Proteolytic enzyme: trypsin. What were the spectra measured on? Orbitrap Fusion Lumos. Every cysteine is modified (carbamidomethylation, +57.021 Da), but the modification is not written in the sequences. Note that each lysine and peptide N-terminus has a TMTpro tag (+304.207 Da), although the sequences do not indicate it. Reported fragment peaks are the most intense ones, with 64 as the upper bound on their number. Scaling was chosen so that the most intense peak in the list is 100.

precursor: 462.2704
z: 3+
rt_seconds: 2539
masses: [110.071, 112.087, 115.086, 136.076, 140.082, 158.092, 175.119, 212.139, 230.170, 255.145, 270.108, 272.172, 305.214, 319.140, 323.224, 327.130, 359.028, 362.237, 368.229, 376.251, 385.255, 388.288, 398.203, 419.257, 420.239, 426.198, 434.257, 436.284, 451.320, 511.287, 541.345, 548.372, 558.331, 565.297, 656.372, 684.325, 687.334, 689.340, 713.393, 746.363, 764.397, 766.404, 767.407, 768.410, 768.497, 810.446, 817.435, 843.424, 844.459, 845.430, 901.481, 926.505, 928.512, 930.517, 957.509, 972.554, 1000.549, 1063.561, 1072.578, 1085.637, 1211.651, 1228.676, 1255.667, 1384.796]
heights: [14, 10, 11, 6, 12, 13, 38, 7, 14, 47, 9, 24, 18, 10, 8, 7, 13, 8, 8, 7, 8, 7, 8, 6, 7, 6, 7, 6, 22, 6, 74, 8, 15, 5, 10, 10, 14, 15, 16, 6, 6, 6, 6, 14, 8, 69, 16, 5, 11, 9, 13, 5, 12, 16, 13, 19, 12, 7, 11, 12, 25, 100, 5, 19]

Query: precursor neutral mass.
1383.789 Da, which is the difference m/z − 1.00728 multiplied by 3.

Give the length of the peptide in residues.
Peptide length = 11 residues.

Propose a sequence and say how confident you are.
GGRPGDGVLPR, 0.99

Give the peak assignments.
{"112.09": "immonium R-NH3", "158.09": "y1-NH3", "175.12": "y1", "255.15": "y2-NH3", "270.11": "internal-PGD", "272.17": "y2", "305.21": "tag ion", "327.13": "internal-PGDG", "362.24": "b1", "368.23": "y3-NH3", "385.26": "y3", "419.26": "b2", "426.20": "internal-PGDGV", "541.35": "y5", "558.33": "b3-NH3", "656.37": "y6", "713.39": "y7", "810.45": "y8", "844.46": "b6", "901.48": "b7", "972.55": "a8", "1000.55": "b8", "1384.80": "precursor"}

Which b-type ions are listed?
b1, b2, b6, b7 and b8.

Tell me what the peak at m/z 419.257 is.
The ion observed at m/z 419.257 is b2. It represents the first 2 residues (GG), charge 1+.

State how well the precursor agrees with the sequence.
By calculation the m/z is 462.2709, which means an error of -1.0 ppm.